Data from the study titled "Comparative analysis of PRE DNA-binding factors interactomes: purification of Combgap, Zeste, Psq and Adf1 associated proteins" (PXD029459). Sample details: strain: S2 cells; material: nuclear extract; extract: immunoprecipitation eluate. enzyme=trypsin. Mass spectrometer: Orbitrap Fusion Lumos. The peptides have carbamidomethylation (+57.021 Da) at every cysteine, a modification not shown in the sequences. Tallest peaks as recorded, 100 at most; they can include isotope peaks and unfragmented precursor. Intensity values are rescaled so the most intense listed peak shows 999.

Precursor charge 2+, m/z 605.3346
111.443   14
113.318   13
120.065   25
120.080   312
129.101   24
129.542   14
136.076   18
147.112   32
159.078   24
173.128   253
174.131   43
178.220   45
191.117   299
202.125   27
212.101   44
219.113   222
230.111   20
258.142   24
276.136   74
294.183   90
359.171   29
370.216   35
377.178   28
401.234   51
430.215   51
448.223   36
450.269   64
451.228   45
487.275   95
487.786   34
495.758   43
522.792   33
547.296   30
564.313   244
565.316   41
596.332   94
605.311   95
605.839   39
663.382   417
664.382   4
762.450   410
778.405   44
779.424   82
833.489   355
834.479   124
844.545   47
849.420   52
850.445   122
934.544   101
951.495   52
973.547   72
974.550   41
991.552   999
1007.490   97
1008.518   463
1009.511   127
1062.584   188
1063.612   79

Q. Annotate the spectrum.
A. y1 +K (147.11); y2 +F (294.18); y4 +GV (450.27); y5 +N (564.31); y6 +V (663.38); y7 +V (762.45); y8 +A (833.49); y9 +T (934.54); y10 +G (991.55); y11 +A (1062.58); b2 +FA (219.11); b3 +G (276.14); b4 +T (377.18); b5 +A (448.22); b6 +V (547.30); y1-H2O (129.10); y10-H2O (973.55); y10-H2O 2+ (487.28); y11-H2O 2+ (522.79); b4-H2O (359.17); b5-H2O (430.22); a2 (191.12); prec-H2O 2+ (596.33); int(GT) (159.08); int(AGT-H2O) (212.10); int(AGT) (230.11); imm F (120.08); y5 13C (565.32); y6 13C (664.38); y10-H2O 13C (974.55)

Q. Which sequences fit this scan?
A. {"FAGTAVVNGVFK": "99%"}

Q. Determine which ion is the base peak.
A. m/z 991.552 is identified as y10, representing the last 10 residues (GTAVVNGVFK), charge 1+.

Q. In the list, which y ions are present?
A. y1, y2, y4, y5, y6, y7, y8, y9, y10 and y11.